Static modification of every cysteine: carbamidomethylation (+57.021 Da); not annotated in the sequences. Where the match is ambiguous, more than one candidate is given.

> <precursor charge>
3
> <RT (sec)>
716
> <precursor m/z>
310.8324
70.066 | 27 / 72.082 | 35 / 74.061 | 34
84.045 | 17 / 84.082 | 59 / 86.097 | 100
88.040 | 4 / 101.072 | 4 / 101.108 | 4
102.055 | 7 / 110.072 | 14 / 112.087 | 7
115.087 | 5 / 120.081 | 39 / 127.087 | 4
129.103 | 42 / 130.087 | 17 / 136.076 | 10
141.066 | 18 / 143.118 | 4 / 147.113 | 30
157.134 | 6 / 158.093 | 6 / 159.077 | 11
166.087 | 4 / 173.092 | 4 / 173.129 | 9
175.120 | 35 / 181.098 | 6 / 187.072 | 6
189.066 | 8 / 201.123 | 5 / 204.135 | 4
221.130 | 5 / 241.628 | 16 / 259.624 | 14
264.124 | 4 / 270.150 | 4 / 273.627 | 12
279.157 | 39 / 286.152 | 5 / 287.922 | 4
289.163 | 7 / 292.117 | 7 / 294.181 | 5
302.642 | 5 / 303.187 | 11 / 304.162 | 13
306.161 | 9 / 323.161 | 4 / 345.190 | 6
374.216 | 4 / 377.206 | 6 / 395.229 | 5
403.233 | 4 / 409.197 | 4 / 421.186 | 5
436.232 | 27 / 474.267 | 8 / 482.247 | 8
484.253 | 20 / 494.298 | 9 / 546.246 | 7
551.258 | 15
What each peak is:
ion	m/z
y1	175.120
y4	546.246
y4++	273.627
y5++	323.161
y1-NH3	158.093
y3-CH4SO	345.190
y4-CH4SO	482.247
y4-CH4SO++	241.628
a2	157.134
Imm-V	72.082
Imm-T	74.061
Imm-L/I	86.097
Imm-H	110.072
Imm-R-NH3	112.087
Plausible peptides:
1. LATVHM[Oxidation]SR - good
PTMs: oxidation on M6
Theoretical neutral mass: 929.4753 Da
Mass error: +0.1 ppm
Intensity explained: 33%
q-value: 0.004
Protein match: Putative lipid scramblase CLPTM1 (CLPTM1, O96005)
Residues: 188-195

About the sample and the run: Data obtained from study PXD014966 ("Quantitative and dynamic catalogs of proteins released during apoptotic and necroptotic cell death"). Taxon: Homo sapiens. The sample: time: 7 h; method: label-free. The proteins were cleaved with trypsin. Fragmentation mode: HCD.